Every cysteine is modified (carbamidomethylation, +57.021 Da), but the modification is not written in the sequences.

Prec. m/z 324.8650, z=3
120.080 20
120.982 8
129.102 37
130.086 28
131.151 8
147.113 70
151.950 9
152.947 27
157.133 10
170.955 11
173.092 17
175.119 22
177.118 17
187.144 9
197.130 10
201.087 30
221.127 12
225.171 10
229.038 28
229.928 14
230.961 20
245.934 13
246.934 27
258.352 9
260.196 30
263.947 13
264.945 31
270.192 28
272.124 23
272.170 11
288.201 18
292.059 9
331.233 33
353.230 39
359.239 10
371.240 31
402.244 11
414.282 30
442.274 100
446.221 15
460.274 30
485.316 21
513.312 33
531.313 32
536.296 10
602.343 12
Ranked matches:
1. RITAAEALK | 99%
Formula: C42H77N13O13; Calculated mass: 971.5764 Da; Precursor error: -3.3 ppm; Intensity explained: 62%; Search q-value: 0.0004; From protein: Calcium/calmodulin-dependent protein kinase type II subunit alpha (CAMK2A, Q9UQM7); Position in protein: 259-267; Taxon: Homo sapiens; Precursor neutral mass: 971.573 Da; Residues whose order the peaks leave open: R1-I2
Matched peaks: 129.102 = y1-H2O+ | 130.086 = y1-NH3+ | 147.113 = y1+ | 173.092 = internal TA | 177.118 = b3-H2O++ | 201.087 = internal AE | 260.196 = y2+ | 270.192 = b2+ | 272.124 = internal AAE | 331.233 = y3+ | 353.230 = b3-H2O+ | 371.240 = b3+ | 414.282 = a4+ | 442.274 = b4+ | 460.274 = y4+ | 485.316 = a5+ | 513.312 = b5+ | 531.313 = y5+ | 602.343 = y6+

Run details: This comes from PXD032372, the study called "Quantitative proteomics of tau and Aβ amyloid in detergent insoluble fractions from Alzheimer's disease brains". Organism: Homo sapiens. Proteins were cut into peptides with trypsin. The measurements used Orbitrap Eclipse as the mass spectrometer and HCD for fragmentation.